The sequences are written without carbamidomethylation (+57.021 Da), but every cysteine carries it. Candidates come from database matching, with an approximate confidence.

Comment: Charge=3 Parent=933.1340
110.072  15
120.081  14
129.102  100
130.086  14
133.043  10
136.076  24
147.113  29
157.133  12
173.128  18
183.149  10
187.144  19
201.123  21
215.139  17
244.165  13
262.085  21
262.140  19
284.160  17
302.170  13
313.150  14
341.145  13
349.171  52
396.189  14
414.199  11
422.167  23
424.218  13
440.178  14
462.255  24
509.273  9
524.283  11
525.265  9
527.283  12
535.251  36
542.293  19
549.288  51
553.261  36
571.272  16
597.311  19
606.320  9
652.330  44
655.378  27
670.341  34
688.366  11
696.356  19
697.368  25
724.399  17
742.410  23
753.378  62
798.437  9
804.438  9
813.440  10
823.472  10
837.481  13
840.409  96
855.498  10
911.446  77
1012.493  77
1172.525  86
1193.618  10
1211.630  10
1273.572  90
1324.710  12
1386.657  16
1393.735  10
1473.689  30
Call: ESGPSLVKPSQTLSLTCTASGFSLSDK (near certain)
Matched intensity: 80% | Cleavages seen: 18 of 26 | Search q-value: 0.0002 | Observed mass: 2796.380 Da | Order not shown by the fragments: E1-L6, P9-T12
Matched peaks:
129.102 y1-H2O
840.409 y8
1273.572 y12
1172.525 y11
911.446 y9
1012.493 y10
753.378 y7
349.171 y3
549.288 y5
652.330 b7-H2O
553.261 b6-H2O
670.341 b7
1473.689 y14
147.113 y1
697.368 b14-H2O++
462.255 y4
262.085 internal-TC
201.123 internal-SL
262.140 y2
597.311 b12-H2O++
187.144 internal-TL-CO
696.356 y6
173.128 internal-SL-CO
284.160 internal-TLS-H2O
215.139 internal-TL
1386.657 y13
571.272 b6
130.086 y1-NH3
120.081 immonium F
440.178 b5-H2O
313.150 internal-PSQ
302.170 internal-TLS
527.283 internal-PSQTL
1324.710 b13
414.199 internal-PSQT
1211.630 b12
1193.618 b12-H2O
813.440 b16++
133.043 immonium C(cam)
1393.735 b14-H2O
804.438 b16-H2O++
798.437 b8
606.320 b12++

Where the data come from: Proteins were cut into peptides with trypsin. Acquired on Q Exactive HF-X.